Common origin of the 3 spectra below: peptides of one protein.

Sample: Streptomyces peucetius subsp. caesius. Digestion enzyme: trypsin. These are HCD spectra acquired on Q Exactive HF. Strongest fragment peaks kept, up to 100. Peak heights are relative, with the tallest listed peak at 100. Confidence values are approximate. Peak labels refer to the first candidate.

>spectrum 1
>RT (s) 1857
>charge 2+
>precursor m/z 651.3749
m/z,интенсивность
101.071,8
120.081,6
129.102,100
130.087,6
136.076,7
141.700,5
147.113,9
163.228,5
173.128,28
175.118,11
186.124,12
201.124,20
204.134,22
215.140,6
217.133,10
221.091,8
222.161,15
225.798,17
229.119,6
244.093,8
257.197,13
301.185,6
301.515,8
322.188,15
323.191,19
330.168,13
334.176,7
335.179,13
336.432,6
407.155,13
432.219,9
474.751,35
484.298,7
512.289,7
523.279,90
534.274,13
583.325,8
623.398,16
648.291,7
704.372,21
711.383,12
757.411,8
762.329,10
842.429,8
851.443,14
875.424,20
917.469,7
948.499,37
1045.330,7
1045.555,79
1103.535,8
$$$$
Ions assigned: y_1 (147.11), y_2 (204.13), y_3 (335.18), y_5 (534.27), y_7 (704.37), y_8 (851.44), y_9 (948.50), y_9^2 (474.75), y_10 (1045.56), y_10^2 (523.28), b_2 (257.20), b_9^2 (484.30), y_1-H2O (129.10), y_1-NH3 (130.09), y_2-H2O (186.12), internal PPFGI (512.29), internal PPFGIA (583.33), Imm-Q (101.07), Imm-F (120.08)
Interpretation: KKPPFGIAQMGK (firm)
Looks chimeric with: TVEVLNTDAEGR/2 at m/z 652.33, with y_1 (175.12), b_2 (201.12), b_3 (330.17), y_4 (432.22), y_6 (648.29), b_7 (757.41), y_8 (875.42), y_10 (1103.54)

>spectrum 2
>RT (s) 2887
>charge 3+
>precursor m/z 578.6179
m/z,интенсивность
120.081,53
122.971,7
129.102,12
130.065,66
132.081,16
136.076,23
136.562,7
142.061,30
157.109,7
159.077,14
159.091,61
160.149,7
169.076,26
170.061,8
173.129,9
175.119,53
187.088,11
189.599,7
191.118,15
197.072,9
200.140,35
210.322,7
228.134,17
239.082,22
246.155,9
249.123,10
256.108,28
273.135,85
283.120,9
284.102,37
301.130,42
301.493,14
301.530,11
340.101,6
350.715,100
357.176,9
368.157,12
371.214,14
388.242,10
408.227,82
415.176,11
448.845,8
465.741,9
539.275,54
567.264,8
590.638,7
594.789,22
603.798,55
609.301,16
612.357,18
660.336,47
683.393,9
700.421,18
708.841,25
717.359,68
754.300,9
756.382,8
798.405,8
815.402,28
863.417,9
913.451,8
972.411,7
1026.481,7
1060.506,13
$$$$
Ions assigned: y_1 (175.12), y_3 (388.24), y_7 (700.42), y_7^2 (350.72), y_8^2 (408.23), y_9^2 (465.74), y_10^2 (539.28), y_11^2 (603.80), y_12^2 (660.34), y_13^2 (717.36), b_2 (301.13), b_3 (415.18), y_1-H2O (157.11), y_3-NH3 (371.21), y_6-NH3 (612.36), y_7-NH3 (683.39), y_9-NH3 (913.45), y_10-NH3 (1060.51), y_11-H2O^2 (594.79), y_13-NH3^2 (708.84), b_2-H2O (283.12), b_2-NH3 (284.10), a_2 (273.14), internal NI-CO (200.14), internal NI (228.13), internal NIE (357.18), Imm-F (120.08), Imm-W (159.09)
Interpretation: NWNIEFDDAGAIGRR (firm)

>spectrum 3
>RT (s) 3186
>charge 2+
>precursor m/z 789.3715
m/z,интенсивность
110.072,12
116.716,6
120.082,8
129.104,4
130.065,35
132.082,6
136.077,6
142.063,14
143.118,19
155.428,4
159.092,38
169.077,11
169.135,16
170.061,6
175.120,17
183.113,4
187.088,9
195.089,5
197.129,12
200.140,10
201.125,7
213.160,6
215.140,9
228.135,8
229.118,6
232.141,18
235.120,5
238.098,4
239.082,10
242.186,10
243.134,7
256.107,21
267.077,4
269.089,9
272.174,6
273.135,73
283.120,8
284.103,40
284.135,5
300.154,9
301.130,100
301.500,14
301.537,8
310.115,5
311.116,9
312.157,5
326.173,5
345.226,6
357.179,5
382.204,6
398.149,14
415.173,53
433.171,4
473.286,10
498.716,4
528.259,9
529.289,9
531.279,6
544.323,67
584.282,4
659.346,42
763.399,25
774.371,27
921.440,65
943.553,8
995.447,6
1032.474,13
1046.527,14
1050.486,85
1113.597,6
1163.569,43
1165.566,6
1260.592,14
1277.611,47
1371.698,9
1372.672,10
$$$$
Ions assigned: y_1 (175.12), y_2 (232.14), y_3 (345.23), y_5 (473.29), y_6 (544.32), y_7 (659.35), y_8 (774.37), y_9 (921.44), y_10 (1050.49), y_11 (1163.57), y_12 (1277.61), b_2 (301.13), b_3 (415.17), b_4 (528.26), y_10-H2O (1032.47), y_12-NH3 (1260.59), b_2-H2O (283.12), b_2-NH3 (284.10), b_3-NH3 (398.15), a_2 (273.14), internal NI-CO (200.14), internal IE-CO (215.14), internal NI (228.14), internal IE (243.13), internal NIE (357.18), Imm-F (120.08), Imm-W (159.09)
Interpretation: NWNIEFDDAGAIGR (firm)

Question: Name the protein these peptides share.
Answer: Glycine--tRNA ligase (glyQS, A0ABY6I847).

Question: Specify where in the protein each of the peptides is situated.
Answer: KKPPFGIAQMGK (180-191), NWNIEFDDAGAIGR (392-405), NWNIEFDDAGAIGRR (392-406).

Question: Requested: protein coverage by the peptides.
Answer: They cover 6% of the protein, 27 of its 460 residues.